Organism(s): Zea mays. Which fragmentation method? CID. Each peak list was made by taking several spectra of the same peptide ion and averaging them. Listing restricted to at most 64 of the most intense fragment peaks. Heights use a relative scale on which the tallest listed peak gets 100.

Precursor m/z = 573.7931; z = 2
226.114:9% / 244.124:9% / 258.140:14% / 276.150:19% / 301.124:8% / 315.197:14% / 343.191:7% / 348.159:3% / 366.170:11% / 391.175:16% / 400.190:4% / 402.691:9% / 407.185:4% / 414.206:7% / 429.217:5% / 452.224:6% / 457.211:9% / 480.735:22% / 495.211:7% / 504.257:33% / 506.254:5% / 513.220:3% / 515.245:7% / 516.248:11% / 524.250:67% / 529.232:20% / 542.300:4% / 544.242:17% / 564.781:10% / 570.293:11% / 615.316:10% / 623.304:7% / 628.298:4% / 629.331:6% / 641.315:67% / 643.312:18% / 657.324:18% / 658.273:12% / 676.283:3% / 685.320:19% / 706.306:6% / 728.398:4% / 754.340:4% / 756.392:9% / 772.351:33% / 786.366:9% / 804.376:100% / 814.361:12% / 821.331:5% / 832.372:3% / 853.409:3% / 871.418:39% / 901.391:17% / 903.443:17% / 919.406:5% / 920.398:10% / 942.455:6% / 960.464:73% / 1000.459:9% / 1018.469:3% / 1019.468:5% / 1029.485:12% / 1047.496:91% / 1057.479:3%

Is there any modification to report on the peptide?
No modifications to list.

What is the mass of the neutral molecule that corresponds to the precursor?
With 1.00728 as the proton mass, (m/z − 1.00728) × 2 = 1145.572 Da.

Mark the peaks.
276.150 y2 +EK, 391.175 y3 +D, 504.257 y4 +L, 641.315 y5 +H, 804.376 y6 +Y, 402.691 y6^2, 903.443 y7 +V, 452.224 y7^2, 960.464 y8 +G, 480.735 y8^2, 1047.496 y9 +S, 524.250 y9^2, 244.124 b3 +VSG, 343.191 b4 +V, 506.254 b5 +Y, 643.312 b6 +H, 756.392 b7 +L, 871.418 b8 +D, 1000.459 b9 +E, 258.140 y2-H2O, 623.304 y5-H2O, 786.366 y6-H2O, 942.455 y8-H2O, 1029.485 y9-H2O, 515.245 y9-H2O^2, 226.114 b3-H2O, 853.409 b8-H2O, 315.197 a4, 615.316 a6, 728.398 a7, 564.781 parent-H2O^2, 301.124 int. YH, 366.170 int. HLD, 400.190 int. VYH, 407.185 int. SGVY, 414.206 int. YHL, 457.211 int. GVYH, 495.211 int. HLDE, 529.232 int. YHLD

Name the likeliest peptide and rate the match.
VSGVYHLDEK
Probability correct: 99%
Competing matches: none close